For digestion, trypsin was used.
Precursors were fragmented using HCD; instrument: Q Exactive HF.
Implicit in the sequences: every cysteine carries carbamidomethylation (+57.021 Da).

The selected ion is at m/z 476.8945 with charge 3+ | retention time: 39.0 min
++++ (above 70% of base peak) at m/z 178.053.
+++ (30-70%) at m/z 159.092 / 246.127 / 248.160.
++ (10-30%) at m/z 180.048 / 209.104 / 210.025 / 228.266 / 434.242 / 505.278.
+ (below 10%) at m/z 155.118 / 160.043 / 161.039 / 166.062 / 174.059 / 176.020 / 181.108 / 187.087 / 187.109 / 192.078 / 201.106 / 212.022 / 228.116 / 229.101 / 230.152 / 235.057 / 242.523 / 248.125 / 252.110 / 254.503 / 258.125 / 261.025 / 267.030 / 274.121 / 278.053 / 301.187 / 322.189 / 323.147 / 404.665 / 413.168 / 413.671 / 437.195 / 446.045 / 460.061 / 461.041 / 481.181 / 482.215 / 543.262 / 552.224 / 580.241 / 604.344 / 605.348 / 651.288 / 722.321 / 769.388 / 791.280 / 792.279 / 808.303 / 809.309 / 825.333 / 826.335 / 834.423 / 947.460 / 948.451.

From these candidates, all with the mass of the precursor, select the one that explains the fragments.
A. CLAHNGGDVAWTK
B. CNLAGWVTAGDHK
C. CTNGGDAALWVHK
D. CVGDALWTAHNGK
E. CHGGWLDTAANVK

A.

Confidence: almost certain, 99%
Annotated peaks:
159.09	imm W
246.13	a2
248.16	y2
505.28	y4
434.24	y3
808.30	b8-NH3
825.33	b8
230.15	y2-H2O
482.22	b4
947.46	y9
604.34	y5
323.15	int(AHN)
413.17	b8++
274.12	b2
322.19	int(LAH)